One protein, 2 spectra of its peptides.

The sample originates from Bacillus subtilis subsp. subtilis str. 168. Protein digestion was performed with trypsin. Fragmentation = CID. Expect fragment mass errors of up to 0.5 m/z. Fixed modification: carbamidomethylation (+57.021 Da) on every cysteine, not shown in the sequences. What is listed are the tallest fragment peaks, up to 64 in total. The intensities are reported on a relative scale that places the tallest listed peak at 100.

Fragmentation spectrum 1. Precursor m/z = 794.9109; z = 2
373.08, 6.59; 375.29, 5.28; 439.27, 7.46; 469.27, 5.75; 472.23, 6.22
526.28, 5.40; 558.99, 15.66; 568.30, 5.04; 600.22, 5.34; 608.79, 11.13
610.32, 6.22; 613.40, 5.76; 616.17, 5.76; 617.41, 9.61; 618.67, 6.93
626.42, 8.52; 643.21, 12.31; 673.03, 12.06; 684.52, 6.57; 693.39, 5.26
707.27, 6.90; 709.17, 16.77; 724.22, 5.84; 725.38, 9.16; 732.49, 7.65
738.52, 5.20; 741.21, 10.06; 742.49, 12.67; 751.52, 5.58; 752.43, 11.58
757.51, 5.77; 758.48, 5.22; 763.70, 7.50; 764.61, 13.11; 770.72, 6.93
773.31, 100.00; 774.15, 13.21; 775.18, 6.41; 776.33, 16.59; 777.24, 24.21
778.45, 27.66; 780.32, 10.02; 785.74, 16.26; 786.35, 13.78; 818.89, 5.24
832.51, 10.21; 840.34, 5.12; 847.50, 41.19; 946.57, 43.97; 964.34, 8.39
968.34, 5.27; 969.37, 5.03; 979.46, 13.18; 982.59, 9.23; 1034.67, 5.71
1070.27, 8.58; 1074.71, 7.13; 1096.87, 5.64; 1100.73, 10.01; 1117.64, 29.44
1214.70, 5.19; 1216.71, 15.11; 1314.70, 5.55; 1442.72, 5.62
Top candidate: ASDVVK(carb)VDDELDLK
Chance of being right: 0.90
Matched peaks: {"946.57": "y8", "847.50": "y7", "1117.64": "y9", "1216.71": "y10", "742.49": "b7", "617.41": "y5", "725.38": "b7-NH3", "626.42": "b6-NH3", "732.49": "y6", "472.23": "b5", "1442.72": "b13", "375.29": "y3", "1214.70": "b11"}

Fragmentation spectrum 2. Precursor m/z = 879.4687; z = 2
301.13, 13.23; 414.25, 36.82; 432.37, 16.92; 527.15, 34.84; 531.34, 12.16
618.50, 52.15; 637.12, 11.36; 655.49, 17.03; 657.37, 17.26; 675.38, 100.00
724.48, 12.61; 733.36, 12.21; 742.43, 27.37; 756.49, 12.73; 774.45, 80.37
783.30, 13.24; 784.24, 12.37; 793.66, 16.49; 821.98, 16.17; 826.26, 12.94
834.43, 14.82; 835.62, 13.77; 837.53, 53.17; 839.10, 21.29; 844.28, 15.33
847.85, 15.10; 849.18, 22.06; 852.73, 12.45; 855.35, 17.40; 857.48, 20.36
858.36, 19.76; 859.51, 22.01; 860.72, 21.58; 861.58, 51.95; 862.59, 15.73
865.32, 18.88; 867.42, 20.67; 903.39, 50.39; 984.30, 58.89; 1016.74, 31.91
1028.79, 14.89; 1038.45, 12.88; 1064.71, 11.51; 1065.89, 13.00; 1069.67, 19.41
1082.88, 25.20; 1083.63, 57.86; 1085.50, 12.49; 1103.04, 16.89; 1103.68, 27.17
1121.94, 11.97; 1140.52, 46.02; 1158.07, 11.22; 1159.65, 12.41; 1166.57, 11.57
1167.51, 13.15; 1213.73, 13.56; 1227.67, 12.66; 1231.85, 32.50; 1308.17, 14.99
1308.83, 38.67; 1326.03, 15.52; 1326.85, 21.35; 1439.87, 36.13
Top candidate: (carb)-QELLQSLEVGSVLDGK
Chance of being right: 0.90
Matched peaks: {"675.38": "y7", "774.45": "y8", "984.30": "b8", "1083.63": "b9", "837.53": "b7-H2O", "618.50": "y6", "903.39": "y9", "1140.52": "b10", "1308.83": "b12-H2O", "414.25": "b3", "1439.87": "b13", "527.15": "b4", "1231.85": "y12", "1016.74": "y10", "742.43": "b6", "1103.68": "y11", "1326.85": "b12 or y13-H2O", "855.35": "b7", "657.37": "y7-H2O", "655.49": "b5", "432.37": "y4", "1213.73": "y12-H2O", "301.13": "b2", "756.49": "y8-H2O", "1227.67": "b11", "724.48": "b6-H2O", "531.34": "y5"}

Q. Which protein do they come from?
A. Small ribosomal subunit protein bS1 homolog (ypfD, P38494).

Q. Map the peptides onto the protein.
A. ASDVVKVDDELDLK (57-70), QELLQSLEVGSVLDGK (179-194).

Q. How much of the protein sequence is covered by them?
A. Sequence coverage: 30/382 residues, 8%.